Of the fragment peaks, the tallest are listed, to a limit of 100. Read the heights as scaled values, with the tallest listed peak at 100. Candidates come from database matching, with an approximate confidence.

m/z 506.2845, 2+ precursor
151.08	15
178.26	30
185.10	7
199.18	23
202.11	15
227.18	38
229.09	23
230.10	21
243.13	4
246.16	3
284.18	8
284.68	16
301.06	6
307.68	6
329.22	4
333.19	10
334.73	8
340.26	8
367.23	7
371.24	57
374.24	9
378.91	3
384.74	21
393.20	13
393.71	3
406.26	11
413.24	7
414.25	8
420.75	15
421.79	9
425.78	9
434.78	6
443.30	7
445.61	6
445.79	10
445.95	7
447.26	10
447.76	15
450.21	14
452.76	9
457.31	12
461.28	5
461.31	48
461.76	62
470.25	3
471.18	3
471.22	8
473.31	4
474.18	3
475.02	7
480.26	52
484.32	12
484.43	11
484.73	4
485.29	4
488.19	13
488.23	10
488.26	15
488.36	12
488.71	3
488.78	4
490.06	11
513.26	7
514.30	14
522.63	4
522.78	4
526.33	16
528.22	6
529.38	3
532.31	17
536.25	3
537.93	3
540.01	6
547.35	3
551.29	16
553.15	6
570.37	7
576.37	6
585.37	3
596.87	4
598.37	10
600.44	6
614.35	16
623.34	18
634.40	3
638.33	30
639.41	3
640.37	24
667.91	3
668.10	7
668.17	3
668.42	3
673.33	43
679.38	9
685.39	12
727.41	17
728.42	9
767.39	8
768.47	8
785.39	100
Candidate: LLFSAFSRA
Conf.: 0.99
Elemental formula: C48H74N12O12
Calculated mass: 1010.5549 Da
Explained intensity: 33%
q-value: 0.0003
Neutral mass: 1010.554 Da
Residues the ladder does not order: none
Peak labels: y2+ (246.16), y3+ (333.19), y4+ (480.26), y5+ (551.29), y6+ (638.33), y7+ (785.39), y7++ (393.20), b2+ (227.18), b3+ (374.24), b4+ (461.28), b5+ (532.31), b6+ (679.38), b8++ (461.76), y7-H2O+ (767.39), b5-H2O+ (514.30), b8-H2O++ (452.76), a2+ (199.18)
Likely also present: GLIEILKKV, charge 2, m/z 506.84; its peaks: b4+ (413.24), b5+ (526.33), y5+ (600.44), b6+ (639.41)

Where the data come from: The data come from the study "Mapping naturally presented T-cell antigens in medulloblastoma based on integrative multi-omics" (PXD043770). This sample is of Homo sapiens origin. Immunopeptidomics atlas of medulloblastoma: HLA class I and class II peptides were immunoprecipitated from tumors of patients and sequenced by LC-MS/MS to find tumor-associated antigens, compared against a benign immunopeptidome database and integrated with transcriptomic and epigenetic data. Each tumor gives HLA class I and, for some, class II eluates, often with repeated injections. Sample details: material: brain tumor tissue; clinical group: medulloblastoma; extract: HLA class I immunoprecipitation (W6/32). Digestion enzyme: none used. Precursors were fragmented using CID; instrument: Orbitrap Fusion Lumos.